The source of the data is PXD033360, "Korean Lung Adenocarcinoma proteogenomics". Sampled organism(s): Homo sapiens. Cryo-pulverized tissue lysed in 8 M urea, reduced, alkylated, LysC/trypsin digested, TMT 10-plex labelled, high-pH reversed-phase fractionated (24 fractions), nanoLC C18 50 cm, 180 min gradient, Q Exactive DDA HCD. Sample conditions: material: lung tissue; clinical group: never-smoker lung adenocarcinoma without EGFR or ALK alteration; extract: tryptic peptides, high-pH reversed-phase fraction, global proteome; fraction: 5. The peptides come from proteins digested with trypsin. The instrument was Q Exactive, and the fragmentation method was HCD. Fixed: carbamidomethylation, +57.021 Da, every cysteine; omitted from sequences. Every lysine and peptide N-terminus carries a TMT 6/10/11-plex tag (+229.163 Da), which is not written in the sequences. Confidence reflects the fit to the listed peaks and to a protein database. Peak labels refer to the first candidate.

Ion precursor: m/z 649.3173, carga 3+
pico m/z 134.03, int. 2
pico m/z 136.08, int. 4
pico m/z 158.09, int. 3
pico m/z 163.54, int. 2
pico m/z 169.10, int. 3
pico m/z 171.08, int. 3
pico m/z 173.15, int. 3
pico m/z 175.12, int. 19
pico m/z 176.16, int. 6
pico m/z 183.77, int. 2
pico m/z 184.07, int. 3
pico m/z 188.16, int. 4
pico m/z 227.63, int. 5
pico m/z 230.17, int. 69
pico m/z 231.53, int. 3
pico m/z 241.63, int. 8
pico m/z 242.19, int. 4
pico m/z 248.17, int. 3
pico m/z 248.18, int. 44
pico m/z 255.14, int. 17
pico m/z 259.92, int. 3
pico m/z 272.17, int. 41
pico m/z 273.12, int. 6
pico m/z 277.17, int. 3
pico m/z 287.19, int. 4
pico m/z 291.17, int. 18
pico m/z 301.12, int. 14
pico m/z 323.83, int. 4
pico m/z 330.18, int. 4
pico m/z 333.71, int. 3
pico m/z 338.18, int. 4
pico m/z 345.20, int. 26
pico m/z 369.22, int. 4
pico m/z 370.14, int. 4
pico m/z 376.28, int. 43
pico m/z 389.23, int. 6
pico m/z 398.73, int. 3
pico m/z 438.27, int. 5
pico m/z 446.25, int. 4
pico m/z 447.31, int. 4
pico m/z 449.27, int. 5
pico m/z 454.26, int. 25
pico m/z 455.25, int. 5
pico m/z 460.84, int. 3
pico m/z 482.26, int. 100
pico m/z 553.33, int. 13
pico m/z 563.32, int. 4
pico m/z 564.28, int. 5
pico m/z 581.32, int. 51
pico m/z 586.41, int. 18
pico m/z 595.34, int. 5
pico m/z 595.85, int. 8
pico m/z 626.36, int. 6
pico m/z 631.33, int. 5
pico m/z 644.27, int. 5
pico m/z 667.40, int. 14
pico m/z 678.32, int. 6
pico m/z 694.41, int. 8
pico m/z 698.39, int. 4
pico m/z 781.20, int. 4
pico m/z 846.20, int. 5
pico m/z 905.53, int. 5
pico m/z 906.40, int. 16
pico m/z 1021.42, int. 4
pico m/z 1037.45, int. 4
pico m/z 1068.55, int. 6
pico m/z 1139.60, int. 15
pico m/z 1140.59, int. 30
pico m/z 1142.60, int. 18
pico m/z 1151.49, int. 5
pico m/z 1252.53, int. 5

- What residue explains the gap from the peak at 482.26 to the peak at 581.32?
  The distance between the peaks is 99.06, which fits the residue mass of valine (V), 99.07.

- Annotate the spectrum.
  136.08 = Y immonium, 158.09 = y1-17, 175.12 = y1, 230.17 = cleaved tag, 241.63 = b2(2+), 255.14 = y2-17, 272.17 = y2, 291.17 = b3(2+), 345.20 = b1, 389.23 = b5-18(2+), 446.25 = b6-18(2+), 454.26 = a2, 455.25 = b6(2+), 482.26 = b2, 553.33 = a3, 563.32 = b3-18, 564.28 = y4, 581.32 = b3, 678.32 = y5, 694.41 = b4, 906.40 = y7, 1037.45 = y8, 1151.49 = y9, 1252.53 = y10

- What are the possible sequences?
  DHVITNMNNNYEPR
Probability: 99%

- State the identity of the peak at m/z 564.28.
  mz=564.28; ion=y4; description=the last 4 residues (YEPR), charge 1+